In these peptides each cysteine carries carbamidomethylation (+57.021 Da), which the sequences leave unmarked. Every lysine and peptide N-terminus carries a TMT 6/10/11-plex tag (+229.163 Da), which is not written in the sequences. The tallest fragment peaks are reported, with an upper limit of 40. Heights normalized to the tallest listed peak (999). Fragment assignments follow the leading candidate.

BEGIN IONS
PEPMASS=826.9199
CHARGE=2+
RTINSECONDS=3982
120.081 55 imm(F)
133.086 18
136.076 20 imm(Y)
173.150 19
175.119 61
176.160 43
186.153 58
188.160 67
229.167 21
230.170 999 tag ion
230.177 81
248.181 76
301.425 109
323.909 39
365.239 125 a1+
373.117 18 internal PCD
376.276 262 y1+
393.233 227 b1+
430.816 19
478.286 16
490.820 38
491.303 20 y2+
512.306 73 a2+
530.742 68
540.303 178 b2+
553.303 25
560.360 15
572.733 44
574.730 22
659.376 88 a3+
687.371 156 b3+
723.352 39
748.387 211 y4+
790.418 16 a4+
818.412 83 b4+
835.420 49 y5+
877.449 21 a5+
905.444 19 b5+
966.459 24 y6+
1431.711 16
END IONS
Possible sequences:
1) YFFMSPCDK, firm
PTMs: only the fixed ones
Error: +6.5 ppm
Intensity explained: 75%
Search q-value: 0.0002
Taxon: Mus musculus
Observed mass: 1651.825 Da
Order not fixed by the main ion series: P6-C7

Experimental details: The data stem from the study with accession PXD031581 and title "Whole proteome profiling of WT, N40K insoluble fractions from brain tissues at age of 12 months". Source species: Mus musculus. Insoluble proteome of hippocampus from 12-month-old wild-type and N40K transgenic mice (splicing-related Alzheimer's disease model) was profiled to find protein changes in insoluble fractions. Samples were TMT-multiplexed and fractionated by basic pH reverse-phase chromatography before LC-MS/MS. Sample details: run type: fraction series; material: hippocampus; time: 12 months of age; extract: RIPA-insoluble fraction (8 M urea, 2% SDS); tmt mix: wild type and N40K transgenic; fraction: 36. The protease used was trypsin. Tandem mass spectra were obtained on Q Exactive HF by means of HCD fragmentation.